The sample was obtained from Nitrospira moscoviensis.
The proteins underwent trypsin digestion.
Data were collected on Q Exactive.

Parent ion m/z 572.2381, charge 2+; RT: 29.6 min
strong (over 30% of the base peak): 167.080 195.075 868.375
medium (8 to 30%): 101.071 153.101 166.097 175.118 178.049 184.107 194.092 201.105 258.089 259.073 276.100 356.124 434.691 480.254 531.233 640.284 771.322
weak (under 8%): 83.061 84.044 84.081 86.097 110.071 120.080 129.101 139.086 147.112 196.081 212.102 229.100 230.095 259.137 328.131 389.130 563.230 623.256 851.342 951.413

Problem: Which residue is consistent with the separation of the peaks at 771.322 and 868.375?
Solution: The residue mass of proline (P) is 97.053, which matches the gap of 97.053.

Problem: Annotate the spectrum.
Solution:
m/z 175.118: y1
m/z 480.254: y4
m/z 640.284: y5
m/z 771.322: y6
m/z 868.375: y7
m/z 434.691: y7²⁺
m/z 276.100: b2
m/z 259.137: y2-NH3
m/z 623.256: y5-NH3
m/z 851.342: y7-NH3
m/z 951.413: y8-CH4SO
m/z 212.102: b2-CH4SO
m/z 258.089: b2-H2O
m/z 259.073: b2-NH3
m/z 356.124: b3-NH3
m/z 101.071: a1
m/z 563.230: precursor-H2O²⁺
m/z 201.105: int PM-CO
m/z 229.100: int PM
m/z 389.130: int PMC[Carbamidomethyl]
m/z 84.044: Imm-Q-NH3
m/z 120.080: Imm-F

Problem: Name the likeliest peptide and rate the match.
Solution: QM[Oxidation]PMC[Carbamidomethyl]GFTR
ID confidence: high, 99%
Alternatives: none

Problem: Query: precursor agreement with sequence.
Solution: The calculated m/z is 572.2408, so the error is -4.8 ppm.

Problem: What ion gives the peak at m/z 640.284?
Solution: m/z 640.284, ion y5, the last 5 residues (CGFTR), charge 1+.

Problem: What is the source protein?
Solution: Glutaredoxin (grxD, A0A0K2GHQ0), residues 27 to 35.